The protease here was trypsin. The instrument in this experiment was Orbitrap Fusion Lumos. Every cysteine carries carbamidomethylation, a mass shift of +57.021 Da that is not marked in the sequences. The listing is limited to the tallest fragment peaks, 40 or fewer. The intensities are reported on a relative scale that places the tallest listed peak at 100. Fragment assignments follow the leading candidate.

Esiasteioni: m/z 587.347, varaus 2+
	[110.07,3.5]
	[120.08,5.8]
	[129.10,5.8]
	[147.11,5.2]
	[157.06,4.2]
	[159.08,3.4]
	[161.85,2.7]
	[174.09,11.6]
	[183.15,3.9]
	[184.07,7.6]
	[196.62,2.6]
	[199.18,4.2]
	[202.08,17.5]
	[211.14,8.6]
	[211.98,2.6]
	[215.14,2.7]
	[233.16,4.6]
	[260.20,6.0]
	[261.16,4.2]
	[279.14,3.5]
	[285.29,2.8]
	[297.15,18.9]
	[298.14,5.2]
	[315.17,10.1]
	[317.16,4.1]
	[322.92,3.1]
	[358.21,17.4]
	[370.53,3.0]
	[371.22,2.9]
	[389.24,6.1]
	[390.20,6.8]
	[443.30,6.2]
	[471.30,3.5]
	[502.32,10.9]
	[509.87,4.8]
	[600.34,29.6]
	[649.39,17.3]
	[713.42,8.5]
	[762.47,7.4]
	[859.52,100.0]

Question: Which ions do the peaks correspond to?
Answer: 147.11 y1+ +K | 260.20 y2+ +L | 389.24 y3+ +E | 502.32 y4+ +I | 649.39 y5+ +F | 762.47 y6+ +L | 859.52 y7+ +P | 202.08 b2+ +NS | 315.17 b3+ +I | 129.10 y1-H2O+ | 371.22 y3-H2O+ | 184.07 b2-H2O+ | 297.15 b3-H2O+ | 298.14 b3-NH3+ | 174.09 a2+ | 183.15 IP-CO internal | 211.14 IP internal | 233.16 LF-CO internal | 261.16 LF internal | 358.21 PLF internal | 390.20 FIE internal | 471.30 IPLF internal | 600.34 PLFIE internal | 713.42 PLFIEL internal | 120.08 imm F

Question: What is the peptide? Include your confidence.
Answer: NSIPLFIELK [secure]

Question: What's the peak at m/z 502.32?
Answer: The peak at m/z 502.32 comes from y4+, that is, the last 4 residues (IELK), charge 1+.